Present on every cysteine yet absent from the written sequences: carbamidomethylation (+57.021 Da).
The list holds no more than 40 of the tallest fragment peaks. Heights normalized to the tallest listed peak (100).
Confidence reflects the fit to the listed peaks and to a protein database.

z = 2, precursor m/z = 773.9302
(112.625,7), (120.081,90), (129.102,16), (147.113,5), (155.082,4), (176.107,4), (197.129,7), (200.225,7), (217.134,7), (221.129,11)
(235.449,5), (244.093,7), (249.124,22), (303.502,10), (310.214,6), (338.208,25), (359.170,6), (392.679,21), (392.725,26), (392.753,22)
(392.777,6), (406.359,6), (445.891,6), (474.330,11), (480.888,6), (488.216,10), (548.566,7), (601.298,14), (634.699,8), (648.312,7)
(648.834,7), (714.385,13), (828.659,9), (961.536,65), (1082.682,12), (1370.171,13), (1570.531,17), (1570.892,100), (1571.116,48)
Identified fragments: 120.081 is imm. F, 129.102 is y1-H2O+, 147.113 is y1+, 197.129 is a2+, 310.214 is a3+, 338.208 is b3+, 359.170 is internal PFN, 474.330 is y4+, 488.216 is internal PFNE, 601.298 is internal PFNEL, 714.385 is internal PFNELL, 961.536 is y8+
Leading candidate: (pyro)-QLIFTPFNELLTK
Probability: 0.90
Modifications: cyclisation to pyroglutamate on the N-terminus
Chemical formula: C75H115N15O20
Calculated monoisotopic mass: 1545.8443 Da
Precursor error: +1.0 ppm
Cleavages seen: 4 of 12
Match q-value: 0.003
Precursor neutral mass: 1545.846 Da
Order not fixed by the main ion series: Q1-I3, F4-T5, P6-E9, L10-T12

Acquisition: The sample was prepared from Schistosoma mansoni. Sample details: material: esophageal fragment; time: adult, 45 days after mouse infection. Proteins were subjected to digestion with trypsin.